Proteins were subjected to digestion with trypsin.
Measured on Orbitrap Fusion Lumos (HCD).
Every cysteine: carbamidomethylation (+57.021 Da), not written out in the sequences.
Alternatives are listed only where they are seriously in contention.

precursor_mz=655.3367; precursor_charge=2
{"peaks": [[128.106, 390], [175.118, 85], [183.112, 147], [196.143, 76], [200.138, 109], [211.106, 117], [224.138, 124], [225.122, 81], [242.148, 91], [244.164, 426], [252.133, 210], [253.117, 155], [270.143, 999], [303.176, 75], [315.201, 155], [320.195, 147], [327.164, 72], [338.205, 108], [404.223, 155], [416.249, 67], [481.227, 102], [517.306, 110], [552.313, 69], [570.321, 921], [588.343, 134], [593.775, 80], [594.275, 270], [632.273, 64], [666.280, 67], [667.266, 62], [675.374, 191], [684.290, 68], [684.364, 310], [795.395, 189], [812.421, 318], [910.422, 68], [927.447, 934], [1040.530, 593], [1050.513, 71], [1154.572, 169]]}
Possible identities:
1. (+42.01)-LNIDQNPGTAPK (unlikely)
Precursor neutral mass: 1308.659 Da
Annotated peaks: 244.164 y2, 315.201 y3, 416.249 y4, 570.321 y6, 684.364 y7, 812.421 y8, 927.447 y9, 1040.530 y10, 1154.572 y11, 270.143 b2, 552.313 y6-H2O, 795.395 y8-NH3, 910.422 y9-NH3, 252.133 b2-H2O, 253.117 b2-NH3, 481.227 b4-NH3, 128.106 a1, 242.148 a2, 327.164 internal-PGTA